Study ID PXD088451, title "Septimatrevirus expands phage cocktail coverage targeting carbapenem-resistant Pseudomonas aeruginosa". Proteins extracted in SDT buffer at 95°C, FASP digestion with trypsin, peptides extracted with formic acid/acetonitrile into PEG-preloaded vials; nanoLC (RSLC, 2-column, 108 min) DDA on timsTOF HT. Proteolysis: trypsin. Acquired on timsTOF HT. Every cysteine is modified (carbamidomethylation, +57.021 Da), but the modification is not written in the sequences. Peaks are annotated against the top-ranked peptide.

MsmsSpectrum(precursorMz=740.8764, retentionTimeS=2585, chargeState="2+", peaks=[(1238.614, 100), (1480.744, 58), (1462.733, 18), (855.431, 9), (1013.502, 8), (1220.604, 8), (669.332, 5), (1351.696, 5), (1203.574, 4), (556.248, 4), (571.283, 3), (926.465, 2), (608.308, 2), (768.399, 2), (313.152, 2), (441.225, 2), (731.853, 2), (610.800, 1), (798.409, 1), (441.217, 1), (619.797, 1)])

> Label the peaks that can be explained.
y3 (441.217) | y4 (556.248) | y5 (669.332) | y6 (768.399) | y7 (855.431) | y8 (926.465) | y9 (1013.502) | y10^2 (571.283) | y11 (1238.614) | y12 (1351.696) | y11-18 (1220.604) | y11-18^2 (610.800) | b6-18 (608.308) | precursor (1480.744) | int. PQS (313.152)

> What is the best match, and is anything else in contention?
ELPQSASVIDHER
Estimated confidence: very strong